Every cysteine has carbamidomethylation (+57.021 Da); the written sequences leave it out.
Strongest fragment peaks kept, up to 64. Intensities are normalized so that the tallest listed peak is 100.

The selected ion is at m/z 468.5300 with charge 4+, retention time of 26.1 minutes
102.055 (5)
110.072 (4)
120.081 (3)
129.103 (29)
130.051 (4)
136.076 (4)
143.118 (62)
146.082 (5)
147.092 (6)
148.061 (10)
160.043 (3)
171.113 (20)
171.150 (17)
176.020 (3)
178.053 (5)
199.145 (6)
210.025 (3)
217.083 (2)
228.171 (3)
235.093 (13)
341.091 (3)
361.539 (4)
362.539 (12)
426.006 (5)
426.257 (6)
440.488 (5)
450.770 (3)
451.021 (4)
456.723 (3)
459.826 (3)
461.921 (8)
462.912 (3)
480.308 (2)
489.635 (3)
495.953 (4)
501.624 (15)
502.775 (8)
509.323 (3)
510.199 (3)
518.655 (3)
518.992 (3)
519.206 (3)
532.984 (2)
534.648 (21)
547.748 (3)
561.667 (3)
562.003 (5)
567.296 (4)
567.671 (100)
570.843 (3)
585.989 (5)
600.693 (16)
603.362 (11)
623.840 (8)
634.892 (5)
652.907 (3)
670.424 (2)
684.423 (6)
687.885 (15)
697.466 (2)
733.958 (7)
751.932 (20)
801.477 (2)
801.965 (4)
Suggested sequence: AVVVKKIETRDGKLVSE [confident, 99%]
Monoisotopic mass: 1870.0888 Da; Precursor mass error: +1.1 ppm; Share of listed intensity explained: 66%; Bond coverage: 10 of 16; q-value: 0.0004; Neutral mass: 1870.091 Da; Residues whose order the peaks leave open: T9-V15
Fragment annotation: 567.671 = y15+++ | 143.118 = a2+ | 534.648 = y14+++ | 171.113 = b2+ | 751.932 = y13++ | 171.150 = int. VV-CO | 600.693 = y16+++ | 501.624 = y13+++ | 687.885 = y12++ | 235.093 = y2+ | 148.061 = y1+ | 623.840 = y11++ | 502.775 = y9++ | 426.257 = y15++++ M+1 | 199.145 = int. VV | 426.006 = y15++++ | 102.055 = imm(E) | 130.051 = y1-H2O+ | 451.021 = y16++++ M+1 | 567.296 = y10++ | 450.770 = y16++++ | 228.171 = int. VK | 217.083 = y2-H2O+

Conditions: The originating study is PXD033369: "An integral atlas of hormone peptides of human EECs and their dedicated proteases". The sample under study is from Homo sapiens. No digest: the peptides were measured without adding a protease. Note that the instrument was Orbitrap Exploris 480.